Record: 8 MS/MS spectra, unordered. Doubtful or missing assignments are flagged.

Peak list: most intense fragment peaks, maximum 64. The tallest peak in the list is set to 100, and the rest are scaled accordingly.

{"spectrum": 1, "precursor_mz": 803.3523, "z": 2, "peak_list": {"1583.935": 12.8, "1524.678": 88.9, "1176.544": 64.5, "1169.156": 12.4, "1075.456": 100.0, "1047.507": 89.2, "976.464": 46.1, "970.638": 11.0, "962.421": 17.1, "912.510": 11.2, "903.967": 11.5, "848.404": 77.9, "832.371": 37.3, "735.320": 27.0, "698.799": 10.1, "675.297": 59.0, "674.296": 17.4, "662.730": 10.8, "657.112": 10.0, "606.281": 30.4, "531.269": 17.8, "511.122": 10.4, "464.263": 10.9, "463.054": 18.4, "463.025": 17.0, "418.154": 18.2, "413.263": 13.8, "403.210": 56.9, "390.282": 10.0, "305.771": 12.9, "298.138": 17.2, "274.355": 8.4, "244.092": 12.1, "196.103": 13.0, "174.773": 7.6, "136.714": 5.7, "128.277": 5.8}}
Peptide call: SSQDINEWDQPMR (90%)
Precursor neutral mass: 1604.690 Da
Fragment ions: y3 403.210, b4 418.154, y4 531.269, y6 832.371, y8 1075.456

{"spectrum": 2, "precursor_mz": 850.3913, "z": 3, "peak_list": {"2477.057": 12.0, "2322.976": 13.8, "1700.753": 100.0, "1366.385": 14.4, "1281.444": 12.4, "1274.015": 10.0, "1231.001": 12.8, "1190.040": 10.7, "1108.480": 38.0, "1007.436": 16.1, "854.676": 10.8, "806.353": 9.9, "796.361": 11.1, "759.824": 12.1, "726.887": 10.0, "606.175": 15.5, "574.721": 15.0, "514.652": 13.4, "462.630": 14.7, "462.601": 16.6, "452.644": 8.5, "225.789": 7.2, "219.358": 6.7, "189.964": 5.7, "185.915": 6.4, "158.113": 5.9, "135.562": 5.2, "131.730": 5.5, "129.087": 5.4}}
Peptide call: QSTQEAVVDPDVTATSNGDASAETR (60%)
Precursor neutral mass: 2548.152 Da
Fragment ions: y16^2 796.361, y8 806.353, y10 1007.436, y11 1108.480

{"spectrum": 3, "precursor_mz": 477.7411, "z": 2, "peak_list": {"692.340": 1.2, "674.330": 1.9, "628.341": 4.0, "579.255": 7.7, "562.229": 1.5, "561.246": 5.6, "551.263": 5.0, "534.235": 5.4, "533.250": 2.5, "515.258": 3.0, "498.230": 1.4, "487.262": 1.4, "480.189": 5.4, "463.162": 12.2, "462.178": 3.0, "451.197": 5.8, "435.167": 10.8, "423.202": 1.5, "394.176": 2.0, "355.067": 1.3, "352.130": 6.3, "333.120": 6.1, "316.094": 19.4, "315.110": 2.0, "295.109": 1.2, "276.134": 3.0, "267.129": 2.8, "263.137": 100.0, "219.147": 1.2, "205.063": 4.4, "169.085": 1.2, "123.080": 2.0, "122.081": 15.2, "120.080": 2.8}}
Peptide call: VYLTESDK (85%)
Precursor neutral mass: 953.468 Da
Fragment ions: b2 263.137, y5-H2O 561.246, y5-NH3 562.229, y5 579.255, y6-H2O 674.330, y6 692.340

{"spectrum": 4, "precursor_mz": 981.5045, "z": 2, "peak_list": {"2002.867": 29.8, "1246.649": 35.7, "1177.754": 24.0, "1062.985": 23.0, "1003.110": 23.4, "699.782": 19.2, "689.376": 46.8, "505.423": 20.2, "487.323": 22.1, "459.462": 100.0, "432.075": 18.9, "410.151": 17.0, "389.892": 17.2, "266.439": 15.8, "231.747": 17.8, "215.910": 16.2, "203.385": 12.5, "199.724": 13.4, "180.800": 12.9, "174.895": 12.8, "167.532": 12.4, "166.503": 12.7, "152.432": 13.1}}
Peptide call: SAISEDLSTQQISDINLK (60%)
Precursor neutral mass: 1960.994 Da
Fragment ions: y4 487.323, y6 689.376, y11 1246.649

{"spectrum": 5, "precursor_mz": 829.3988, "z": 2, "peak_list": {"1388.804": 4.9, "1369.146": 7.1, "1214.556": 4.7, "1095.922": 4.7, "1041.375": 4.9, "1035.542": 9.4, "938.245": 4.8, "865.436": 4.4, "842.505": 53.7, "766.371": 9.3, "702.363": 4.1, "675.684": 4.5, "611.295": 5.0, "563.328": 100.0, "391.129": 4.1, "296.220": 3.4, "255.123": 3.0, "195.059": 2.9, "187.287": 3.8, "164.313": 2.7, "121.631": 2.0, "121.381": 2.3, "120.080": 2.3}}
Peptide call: QAYEMGLVSSAQM[+15.9949]VK (60%)
Precursor neutral mass: 1656.783 Da
Fragment ions: y7 766.371, y8 865.436, y10 1035.542

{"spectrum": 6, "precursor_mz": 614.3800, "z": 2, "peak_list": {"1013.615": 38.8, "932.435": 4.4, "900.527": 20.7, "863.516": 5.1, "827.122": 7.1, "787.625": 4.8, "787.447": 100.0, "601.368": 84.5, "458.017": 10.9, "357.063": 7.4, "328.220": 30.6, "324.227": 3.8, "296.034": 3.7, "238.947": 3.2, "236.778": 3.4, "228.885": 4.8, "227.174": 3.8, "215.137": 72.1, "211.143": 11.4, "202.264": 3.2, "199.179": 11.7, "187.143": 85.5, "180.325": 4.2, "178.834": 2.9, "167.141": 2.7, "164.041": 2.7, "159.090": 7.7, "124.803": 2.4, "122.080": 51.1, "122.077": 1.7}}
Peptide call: TLLIWPLIMK (90%)
Precursor neutral mass: 1226.745 Da
Fragment ions: immonium W 159.090, a2 187.143, internal LL-CO 199.179, internal PL 211.143, b2 215.137, internal LL 227.174, internal PLI 324.227, b3 328.220, y5 601.368, y6 787.447, y7 900.527, y8 1013.615

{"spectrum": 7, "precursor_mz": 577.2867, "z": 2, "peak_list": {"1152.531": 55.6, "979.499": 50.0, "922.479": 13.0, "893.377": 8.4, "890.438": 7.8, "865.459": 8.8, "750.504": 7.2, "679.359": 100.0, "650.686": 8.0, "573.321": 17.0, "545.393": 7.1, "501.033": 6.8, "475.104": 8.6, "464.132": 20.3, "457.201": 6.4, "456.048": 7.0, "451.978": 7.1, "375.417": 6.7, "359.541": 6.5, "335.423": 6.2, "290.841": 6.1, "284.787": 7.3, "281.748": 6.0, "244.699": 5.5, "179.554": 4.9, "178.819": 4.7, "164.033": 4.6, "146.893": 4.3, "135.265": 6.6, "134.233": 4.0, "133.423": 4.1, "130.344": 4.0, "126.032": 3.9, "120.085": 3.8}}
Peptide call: SSGGSVSSSLASK (90%)
Precursor neutral mass: 1152.559 Da
Fragment ions: b6-H2O 457.201, y7 679.359, y9 865.459, y10 922.479, y11 979.499

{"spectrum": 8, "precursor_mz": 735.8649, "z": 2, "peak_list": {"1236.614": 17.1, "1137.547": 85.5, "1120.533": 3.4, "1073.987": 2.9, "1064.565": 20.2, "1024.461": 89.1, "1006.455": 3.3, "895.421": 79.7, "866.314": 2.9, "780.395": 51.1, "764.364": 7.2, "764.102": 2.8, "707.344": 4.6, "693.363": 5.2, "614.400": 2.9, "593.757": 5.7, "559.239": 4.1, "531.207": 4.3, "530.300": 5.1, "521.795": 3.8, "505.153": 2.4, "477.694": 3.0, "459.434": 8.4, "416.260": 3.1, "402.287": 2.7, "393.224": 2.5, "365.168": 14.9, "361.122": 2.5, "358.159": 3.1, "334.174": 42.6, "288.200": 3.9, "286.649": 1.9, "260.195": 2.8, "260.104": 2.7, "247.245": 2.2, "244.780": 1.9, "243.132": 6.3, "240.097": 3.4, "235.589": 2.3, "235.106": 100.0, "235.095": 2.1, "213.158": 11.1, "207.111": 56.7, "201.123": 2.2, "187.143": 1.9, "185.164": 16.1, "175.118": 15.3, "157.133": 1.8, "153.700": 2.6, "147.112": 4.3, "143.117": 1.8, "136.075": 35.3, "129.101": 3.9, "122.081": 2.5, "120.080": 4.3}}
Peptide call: AYVLEDSYNQLR (99%)
Precursor neutral mass: 1469.715 Da
Fragment ions: immonium Y 136.075, y1 175.118, internal VL-CO 185.164, a2 207.111, internal VL 213.158, b2 235.106, internal LE 243.132, y2 288.200, b3 334.174, internal LED 358.159, y3 416.260, y4 530.300, y5 693.363, y6 780.395, y7 895.421, y8-H2O 1006.455, y8 1024.461, y9 1137.547, y10 1236.614

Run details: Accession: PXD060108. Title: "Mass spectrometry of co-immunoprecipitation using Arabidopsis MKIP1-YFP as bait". Taxonomy: Arabidopsis thaliana. Co-immunoprecipitation with anti-YFP beads coupled to shotgun proteomics was used to identify proteins bound to the plastid protein MKIP1 in Arabidopsis lines expressing MKIP1-YFP, with untransformed wild-type (Col-0) plants as controls. Three independent experiments with multiple replicate plants were analysed separately. The peptides result from digestion with trypsin. Instrument | Q Exactive. The software merged each recognised isotope cluster into one peak at charge 1.